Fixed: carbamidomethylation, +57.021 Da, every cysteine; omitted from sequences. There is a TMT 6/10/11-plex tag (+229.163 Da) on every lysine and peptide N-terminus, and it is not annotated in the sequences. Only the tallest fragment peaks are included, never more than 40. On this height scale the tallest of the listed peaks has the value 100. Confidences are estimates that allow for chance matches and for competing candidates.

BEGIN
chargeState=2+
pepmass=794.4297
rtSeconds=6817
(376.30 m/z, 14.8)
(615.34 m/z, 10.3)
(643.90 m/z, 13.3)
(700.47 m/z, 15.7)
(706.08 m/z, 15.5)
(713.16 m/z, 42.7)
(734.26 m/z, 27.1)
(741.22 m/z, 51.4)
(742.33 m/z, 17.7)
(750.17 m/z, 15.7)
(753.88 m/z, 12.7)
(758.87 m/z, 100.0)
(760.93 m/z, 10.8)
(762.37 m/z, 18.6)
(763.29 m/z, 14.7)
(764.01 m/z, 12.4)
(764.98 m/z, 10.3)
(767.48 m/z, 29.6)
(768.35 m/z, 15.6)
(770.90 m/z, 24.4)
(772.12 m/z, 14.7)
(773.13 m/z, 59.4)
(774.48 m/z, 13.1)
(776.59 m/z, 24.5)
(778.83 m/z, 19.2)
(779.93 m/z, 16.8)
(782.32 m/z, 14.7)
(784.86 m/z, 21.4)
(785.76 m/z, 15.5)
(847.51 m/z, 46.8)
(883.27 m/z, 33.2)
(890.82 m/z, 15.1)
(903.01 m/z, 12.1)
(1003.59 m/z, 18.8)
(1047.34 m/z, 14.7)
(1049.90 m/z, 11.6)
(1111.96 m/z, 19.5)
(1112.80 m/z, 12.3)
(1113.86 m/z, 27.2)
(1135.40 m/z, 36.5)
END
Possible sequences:
1. GSCSLLPGPPFAR (fairly high, 90%)
Mods: only the fixed ones
Formula: C68[13C]4H115N18[15N]O19S
Theoretical neutral mass: 1586.8442 Da
Mass error: +0.4 ppm
Cleavages seen: 2 of 12
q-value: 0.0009
Protein's organism: Homo sapiens
Observed mass: 1586.845 Da
Interpreted peaks: y(7) = 741.22, b(6) = 847.51, b(5) = 734.26, y(7) M+1 = 742.33

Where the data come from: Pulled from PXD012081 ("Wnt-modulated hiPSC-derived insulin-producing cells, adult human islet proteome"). Species: Homo sapiens. Sample conditions: run type: fraction series; material: hiPSC-derived pancreatic endocrine cells and adult pancreatic islets (mixed in TMT pool); extract: basic pH reversed-phase peptide fraction. The proteins had been digested by trypsin. The mass spectrometer used was Orbitrap Fusion, with CID as the fragmentation method. Fragments were measured at unit resolution, so match them within 0.5 m/z.